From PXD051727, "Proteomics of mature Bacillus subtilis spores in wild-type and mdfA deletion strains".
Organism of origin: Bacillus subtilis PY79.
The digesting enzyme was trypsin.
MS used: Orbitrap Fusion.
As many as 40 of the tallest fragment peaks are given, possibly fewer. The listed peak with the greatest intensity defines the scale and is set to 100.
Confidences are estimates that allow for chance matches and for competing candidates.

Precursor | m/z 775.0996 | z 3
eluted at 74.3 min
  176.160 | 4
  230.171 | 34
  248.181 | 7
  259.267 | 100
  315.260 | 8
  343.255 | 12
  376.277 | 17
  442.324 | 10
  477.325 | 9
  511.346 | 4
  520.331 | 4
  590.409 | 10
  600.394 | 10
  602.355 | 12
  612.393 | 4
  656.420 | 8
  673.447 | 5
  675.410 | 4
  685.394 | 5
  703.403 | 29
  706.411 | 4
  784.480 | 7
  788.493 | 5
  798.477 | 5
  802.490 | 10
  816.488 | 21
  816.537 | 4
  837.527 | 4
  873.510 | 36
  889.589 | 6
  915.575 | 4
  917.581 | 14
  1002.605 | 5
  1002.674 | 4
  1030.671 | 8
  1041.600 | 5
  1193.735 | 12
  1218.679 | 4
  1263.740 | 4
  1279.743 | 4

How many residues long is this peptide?
17 residues in total.

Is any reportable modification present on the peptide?
Yes, the following: a TMT 6/10/11-plex tag on the N-terminus, carbamidomethylation on C3, oxidation on M14 and a TMT 6/10/11-plex tag on K17.

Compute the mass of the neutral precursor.
It is 2322.277 Da, since (m/z − 1.00728) × 3 gives that value.

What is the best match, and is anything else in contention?
[+229.1629]-IVC[+57.0215]TIGPASESIEM[+15.9949]LTK[+229.1629] 0.90

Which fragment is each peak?
y1 +K[+229.1629] = 376.277; y2 +T = 477.325; y3 +L = 590.409; b1 +[+229.1629]-I = 343.255; b2 +V = 442.324; b3 +C[+57.0215] = 602.355; b4 +T = 703.403; b5 +I = 816.488; b6 +G = 873.510; b8 +PA = 1041.600; y4-64 = 673.447; y5-64 = 802.490; y6-64 = 915.575; y7-64 = 1002.605; y9-64 = 1218.679; b4-18 = 685.394; b5-18 = 798.477; a1 = 315.260; a4 = 675.410; a5 = 788.493; intact tag = 230.171

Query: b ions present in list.
b1, b2, b3, b4, b5, b6 and b8.

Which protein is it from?
Pyruvate kinase (pyk, P80885), residues 6 to 22.

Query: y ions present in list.
y1, y2 and y3.